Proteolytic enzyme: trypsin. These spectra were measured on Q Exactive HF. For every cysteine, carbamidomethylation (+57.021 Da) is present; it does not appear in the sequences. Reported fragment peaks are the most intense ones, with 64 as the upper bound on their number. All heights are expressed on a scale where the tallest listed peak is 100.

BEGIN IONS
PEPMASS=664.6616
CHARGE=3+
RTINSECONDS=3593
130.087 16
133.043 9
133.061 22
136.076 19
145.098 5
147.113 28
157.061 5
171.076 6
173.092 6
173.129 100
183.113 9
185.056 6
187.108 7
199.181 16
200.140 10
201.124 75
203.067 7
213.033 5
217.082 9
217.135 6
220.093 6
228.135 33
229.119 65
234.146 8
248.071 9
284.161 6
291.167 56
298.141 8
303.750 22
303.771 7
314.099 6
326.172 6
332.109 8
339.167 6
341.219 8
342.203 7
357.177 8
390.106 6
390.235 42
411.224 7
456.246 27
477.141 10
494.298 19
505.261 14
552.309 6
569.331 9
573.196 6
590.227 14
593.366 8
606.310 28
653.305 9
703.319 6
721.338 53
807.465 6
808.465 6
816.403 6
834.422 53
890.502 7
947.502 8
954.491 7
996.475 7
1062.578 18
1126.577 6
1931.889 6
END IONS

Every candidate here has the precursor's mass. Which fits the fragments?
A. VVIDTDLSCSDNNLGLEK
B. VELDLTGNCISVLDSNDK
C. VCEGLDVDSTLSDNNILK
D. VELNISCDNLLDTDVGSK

Select D (VELNISCDNLLDTDVGSK).

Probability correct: 0.99
Interpreted peaks:
y1-NH3	130.09
immonium C(cam)	133.04
y1	147.11
y4-NH3++	187.11
internal LN-CO	200.14
a2	201.12
internal DT	217.08
internal LN	228.14
b2	229.12
y2	234.15
internal SC	248.07
y3	291.17
internal DTD-H2O	314.10
internal DTD	332.11
internal ELN-H2O	339.17
internal LNI	341.22
b3	342.20
internal ELN	357.18
internal CDN	390.11
y4	390.24
b4	456.25
internal SCDN	477.14
y5	505.26
b5-NH3	552.31
b5	569.33
y6	606.31
y7	721.34
y8	834.42
y9	947.50
Looks chimeric with: TVTAM[Oxidation]DVVYALK (2+), giving y4 494.30, y5 593.37, y7 807.47, b9 996.48, y10 1126.58